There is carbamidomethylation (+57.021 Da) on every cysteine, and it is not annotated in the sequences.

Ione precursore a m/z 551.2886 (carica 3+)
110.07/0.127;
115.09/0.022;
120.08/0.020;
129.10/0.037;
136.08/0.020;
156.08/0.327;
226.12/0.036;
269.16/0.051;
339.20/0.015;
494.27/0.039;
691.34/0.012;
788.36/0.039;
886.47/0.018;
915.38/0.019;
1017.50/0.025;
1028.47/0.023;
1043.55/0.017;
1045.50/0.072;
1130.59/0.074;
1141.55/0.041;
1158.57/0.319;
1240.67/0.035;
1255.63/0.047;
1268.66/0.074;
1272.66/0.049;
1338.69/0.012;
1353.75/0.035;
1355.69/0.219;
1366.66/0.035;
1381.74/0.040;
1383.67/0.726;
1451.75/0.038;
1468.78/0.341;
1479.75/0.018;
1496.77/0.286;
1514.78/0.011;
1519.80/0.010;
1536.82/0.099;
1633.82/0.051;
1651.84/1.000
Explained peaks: 156.08 = y1 +H; 269.16 = y2 +I; 494.27 = y4 +PQ; 1536.82 = y14; 788.36 = b7; 1045.50 = b10 +SGL; 1255.63 = b12 +LP; 1496.77 = b14 +QI; 1519.80 = y14-17; 915.38 = b9-17; 1028.47 = b10-17; 1141.55 = b11-17; 1366.66 = b13-17; 1479.75 = b14-17; 1017.50 = a10; 1468.78 = a14; 1651.84 = p; 226.12 = internal-PQ; 339.20 = internal-LPQ; 110.07 = imm(H)
Suggested sequence: DRSASRDSGLLPQIH
Probability: 99%
Chemical formula: C68H114N24O24
Precursor error: +0.1 ppm
Bonds covered: 7 of 14
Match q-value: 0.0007
Source protein: CUB and zona pellucida-like domain-containing protein 1 (Cuzd1, P70412)
Residues the ladder does not order: R2-D7, S8-L10

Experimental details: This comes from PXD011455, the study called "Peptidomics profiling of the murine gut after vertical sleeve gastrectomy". The sample comes from Mus musculus. Sample conditions: extract: 80% acetonitrile supernatant, HLB solid phase extraction, reduced and alkylated peptides. Undigested sample; no protease applied. Measured on Q Exactive.